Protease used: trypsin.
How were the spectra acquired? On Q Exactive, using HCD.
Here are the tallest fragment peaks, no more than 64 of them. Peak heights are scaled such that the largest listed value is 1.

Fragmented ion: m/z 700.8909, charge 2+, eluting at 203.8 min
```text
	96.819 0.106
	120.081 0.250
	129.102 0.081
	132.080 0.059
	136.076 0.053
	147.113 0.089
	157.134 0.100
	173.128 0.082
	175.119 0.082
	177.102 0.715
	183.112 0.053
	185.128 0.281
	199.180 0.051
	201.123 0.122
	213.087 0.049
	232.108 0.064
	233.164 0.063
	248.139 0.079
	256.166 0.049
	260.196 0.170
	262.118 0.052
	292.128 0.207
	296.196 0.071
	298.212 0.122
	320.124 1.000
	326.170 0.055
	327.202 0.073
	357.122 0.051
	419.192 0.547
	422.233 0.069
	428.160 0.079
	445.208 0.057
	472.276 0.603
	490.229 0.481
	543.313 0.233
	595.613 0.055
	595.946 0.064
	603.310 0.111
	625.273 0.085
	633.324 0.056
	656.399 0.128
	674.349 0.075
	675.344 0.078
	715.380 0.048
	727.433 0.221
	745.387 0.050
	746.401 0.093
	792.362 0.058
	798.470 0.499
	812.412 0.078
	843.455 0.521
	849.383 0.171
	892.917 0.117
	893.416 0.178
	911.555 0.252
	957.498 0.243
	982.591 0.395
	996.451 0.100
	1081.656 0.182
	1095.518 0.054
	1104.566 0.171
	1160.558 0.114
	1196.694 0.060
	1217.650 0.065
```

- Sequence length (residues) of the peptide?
  Peptide length = 13 residues.

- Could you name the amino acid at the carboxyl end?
  Lysine, written K.

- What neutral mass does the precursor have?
  1399.767 Da, calculated as (m/z − 1.00728) × 2.

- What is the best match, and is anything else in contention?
  [+57.0215]-FDVAIAALAPDLK - 90%

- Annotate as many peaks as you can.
  imm(F) 120.081; y1-H2O 129.102; y1 147.113; AI-CO internal 157.134; a1 177.102; AI internal 185.128; PD internal 213.087; AIA internal 256.166; y2 260.196; a2 292.128; b2 320.124; PDL internal 326.170; AIAA internal 327.202; b3 419.192; y4 472.276; b4 490.229; y5 543.313; b5 603.310; y6 656.399; b6 674.349; y7 727.433; b7 745.387; y8 798.470; y9 911.555; y10 982.591; y11 1081.656; y12 1196.694

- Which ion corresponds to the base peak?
  m/z 320.124 is labelled b2, which refers to the first 2 residues (FD), charge 1+.

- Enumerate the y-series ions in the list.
  y1, y2, y4, y5, y6, y7, y8, y9, y10, y11 and y12.